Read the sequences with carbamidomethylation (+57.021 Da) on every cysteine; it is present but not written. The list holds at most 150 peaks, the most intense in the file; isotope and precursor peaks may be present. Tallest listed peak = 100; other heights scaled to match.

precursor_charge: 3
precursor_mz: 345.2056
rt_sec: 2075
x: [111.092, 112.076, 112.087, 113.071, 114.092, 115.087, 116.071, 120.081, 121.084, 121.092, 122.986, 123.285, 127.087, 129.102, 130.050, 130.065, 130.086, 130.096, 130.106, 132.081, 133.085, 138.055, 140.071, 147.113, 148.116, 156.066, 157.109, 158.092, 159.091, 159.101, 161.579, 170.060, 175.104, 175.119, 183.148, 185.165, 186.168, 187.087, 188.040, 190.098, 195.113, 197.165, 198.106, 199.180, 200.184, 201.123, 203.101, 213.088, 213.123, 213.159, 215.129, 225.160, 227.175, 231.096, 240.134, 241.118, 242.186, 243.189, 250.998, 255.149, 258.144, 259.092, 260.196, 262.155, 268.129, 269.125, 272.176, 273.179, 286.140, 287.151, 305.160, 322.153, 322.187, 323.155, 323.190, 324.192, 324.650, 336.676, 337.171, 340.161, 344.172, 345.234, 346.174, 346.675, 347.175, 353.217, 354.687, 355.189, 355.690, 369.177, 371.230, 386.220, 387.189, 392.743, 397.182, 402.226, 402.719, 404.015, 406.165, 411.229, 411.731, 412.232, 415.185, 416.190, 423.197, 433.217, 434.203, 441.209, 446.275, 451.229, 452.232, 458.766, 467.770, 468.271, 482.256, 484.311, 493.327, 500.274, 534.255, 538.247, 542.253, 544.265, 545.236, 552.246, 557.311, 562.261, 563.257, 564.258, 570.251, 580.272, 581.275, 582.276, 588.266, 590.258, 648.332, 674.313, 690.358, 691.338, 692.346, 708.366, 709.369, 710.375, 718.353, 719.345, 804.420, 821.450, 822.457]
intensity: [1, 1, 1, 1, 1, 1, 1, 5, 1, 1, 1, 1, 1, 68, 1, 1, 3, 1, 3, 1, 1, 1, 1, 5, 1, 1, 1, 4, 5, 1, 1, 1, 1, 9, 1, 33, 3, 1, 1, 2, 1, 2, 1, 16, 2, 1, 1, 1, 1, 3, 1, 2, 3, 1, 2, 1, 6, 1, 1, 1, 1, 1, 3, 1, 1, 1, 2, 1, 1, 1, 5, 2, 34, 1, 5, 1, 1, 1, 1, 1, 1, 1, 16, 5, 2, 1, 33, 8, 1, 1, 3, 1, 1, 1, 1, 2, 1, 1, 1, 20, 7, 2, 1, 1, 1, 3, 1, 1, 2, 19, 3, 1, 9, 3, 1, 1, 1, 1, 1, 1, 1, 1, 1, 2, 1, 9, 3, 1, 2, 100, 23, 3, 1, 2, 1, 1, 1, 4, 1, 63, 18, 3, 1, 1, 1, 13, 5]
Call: VILKEEFR - confident, 99%
Molecular formula: C48H80N12O13 | Share of listed intensity explained: 75% | Bonds covered: 7 of 7 | Protein: Pleckstrin (PLEK, P08567) | Location: 235-242 | Taxon: Homo sapiens
Peak annotations: 175.119 y1 | 322.187 y2 | 451.229 y3 | 580.272 y4 | 708.366 y5 | 354.687 y5^2 | 821.450 y6 | 411.229 y6^2 | 467.770 y7^2 | 213.159 b2 | 157.109 y1-H2O | 158.092 y1-NH3 | 305.160 y2-NH3 | 433.217 y3-H2O | 434.203 y3-NH3 | 562.261 y4-H2O | 690.358 y5-H2O | 691.338 y5-NH3 | 804.420 y6-NH3 | 402.226 y6-H2O^2 | 402.719 y6-NH3^2 | 458.766 y7-H2O^2 | 185.165 a2 | 199.180 int IL-CO | 227.175 int IL | 231.096 int EE-CO | 240.134 int KE-H2O | 242.186 int LK | 258.144 int KE | 259.092 int EE | 353.217 int LKE-H2O | 369.177 int KEE-H2O | 371.230 int LKE | 387.189 int KEE | 484.311 int ILKE | 500.274 int LKEE | 534.255 int KEEF | 112.087 immonium R-NH3 | 120.081 immonium F | 121.084 immonium F M+1 | 186.168 a2 M+1 | 200.184 int IL-CO M+1 | 243.189 int LK M+1 | 323.190 y2 M+1 | 324.192 y2 M+2 | 355.189 y5^2 M+1 | 355.690 y5^2 M+2 | 411.731 y6^2 M+1 | 412.232 y6^2 M+2 | 452.232 y3 M+1 | 468.271 y7^2 M+1 | 581.275 y4 M+1 | 582.276 y4 M+2 | 692.346 y5-NH3 M+1 | 709.369 y5 M+1 | 710.375 y5 M+2 | 822.457 y6 M+1

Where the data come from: The origin of the sample is Homo sapiens. MS2 fragmentation method: HCD.